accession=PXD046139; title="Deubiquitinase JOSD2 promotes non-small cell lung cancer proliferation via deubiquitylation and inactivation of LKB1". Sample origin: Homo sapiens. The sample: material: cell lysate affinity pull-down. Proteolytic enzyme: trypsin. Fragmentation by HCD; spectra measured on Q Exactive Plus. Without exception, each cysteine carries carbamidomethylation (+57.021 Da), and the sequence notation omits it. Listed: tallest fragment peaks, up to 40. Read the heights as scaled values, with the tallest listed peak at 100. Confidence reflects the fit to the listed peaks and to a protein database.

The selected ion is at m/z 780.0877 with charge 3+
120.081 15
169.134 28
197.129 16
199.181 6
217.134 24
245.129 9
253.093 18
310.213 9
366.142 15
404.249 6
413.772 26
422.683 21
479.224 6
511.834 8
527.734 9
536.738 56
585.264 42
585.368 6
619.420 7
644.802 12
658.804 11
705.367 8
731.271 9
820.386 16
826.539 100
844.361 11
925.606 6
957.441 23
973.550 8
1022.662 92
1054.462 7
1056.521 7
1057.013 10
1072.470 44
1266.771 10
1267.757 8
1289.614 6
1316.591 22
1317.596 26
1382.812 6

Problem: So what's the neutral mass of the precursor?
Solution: That works out to 2337.241 Da: (m/z − 1.00728) × 3.

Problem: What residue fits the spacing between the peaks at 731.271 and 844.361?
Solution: It works out to 113.090, which fits leucine or isoleucine (L/I) (residue mass 113.084).

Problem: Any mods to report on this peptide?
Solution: No, there is none to report.

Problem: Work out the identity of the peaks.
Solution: 404.25 (y4); 826.54 (y8); 413.77 (y8++); 925.61 (y9 +V); 1022.66 (y10 +P); 511.83 (y10++); 585.37 (y11++ +F); 1266.77 (y12 +P); 253.09 (b2 +DH); 731.27 (b6); 366.14 (b6++); 844.36 (b7 +L); 422.68 (b7++); 957.44 (b8 +I); 479.22 (b8++); 1072.47 (b9 +D); 536.74 (b9++); 585.26 (b10++ +P); 1316.59 (b11 +F); 658.80 (b11++); 1054.46 (b9-H2O); 527.73 (b9-H2O++); 169.13 (PV-CO internal); 197.13 (PV internal); 217.13 (PF-CO internal); 245.13 (PF internal); 310.21 (VPL internal); 619.42 (PVPLVI internal); 120.08 (F immonium); 1317.60 (b11 isotope)

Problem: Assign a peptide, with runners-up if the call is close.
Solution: DHPDHELIDPFPVPLVIIGSK, probability 99%

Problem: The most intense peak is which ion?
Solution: The ion y8 accounts for m/z 826.539: the last 8 residues (PLVIIGSK), charge 1+.

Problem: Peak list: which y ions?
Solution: y4, y8, y9, y10, y11 and y12.

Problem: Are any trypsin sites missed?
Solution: There are none.